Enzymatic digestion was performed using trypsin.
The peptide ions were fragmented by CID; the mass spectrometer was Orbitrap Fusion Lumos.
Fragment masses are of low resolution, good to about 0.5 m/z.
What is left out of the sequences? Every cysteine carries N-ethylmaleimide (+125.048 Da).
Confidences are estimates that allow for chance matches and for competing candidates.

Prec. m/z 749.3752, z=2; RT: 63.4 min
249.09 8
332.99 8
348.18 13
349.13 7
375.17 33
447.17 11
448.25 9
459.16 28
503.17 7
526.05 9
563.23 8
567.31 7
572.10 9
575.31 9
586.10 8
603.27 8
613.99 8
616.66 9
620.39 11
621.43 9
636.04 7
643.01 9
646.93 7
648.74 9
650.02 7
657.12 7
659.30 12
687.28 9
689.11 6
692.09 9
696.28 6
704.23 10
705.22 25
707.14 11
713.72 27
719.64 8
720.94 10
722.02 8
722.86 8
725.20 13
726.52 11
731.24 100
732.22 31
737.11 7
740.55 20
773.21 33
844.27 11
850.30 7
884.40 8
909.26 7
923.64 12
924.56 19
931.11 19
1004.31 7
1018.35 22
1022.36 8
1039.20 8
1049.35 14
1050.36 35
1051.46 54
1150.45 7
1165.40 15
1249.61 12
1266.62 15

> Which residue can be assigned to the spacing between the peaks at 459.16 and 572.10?
The gap equals 112.94 and corresponds to leucine or isoleucine (L/I), which has a residue mass of 113.08.

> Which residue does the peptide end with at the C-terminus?
Arginine, symbol R.

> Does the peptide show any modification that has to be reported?
None to report.

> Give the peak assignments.
459.16 (y4), 572.10 (y5), 659.30 (y6), 773.21 (y7), 844.27 (y8), 1018.35 (y10), 1165.40 (y11), 720.94 (y13^2+), 332.99 (b3), 725.20 (b7), 1039.20 (b10), 636.04 (b6-H2O), 707.14 (b7-H2O), 909.26 (b9-NH3), 1022.36 (b10-NH3)

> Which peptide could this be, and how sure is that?
GFQFSSANSINIGR (prob. 99%)

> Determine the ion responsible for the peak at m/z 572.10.
The identity of the m/z 572.10 peak is y5: the last 5 residues (INIGR), charge 1+.

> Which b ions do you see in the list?
b3, b7 and b10.

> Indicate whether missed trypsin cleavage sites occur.
Count: 0.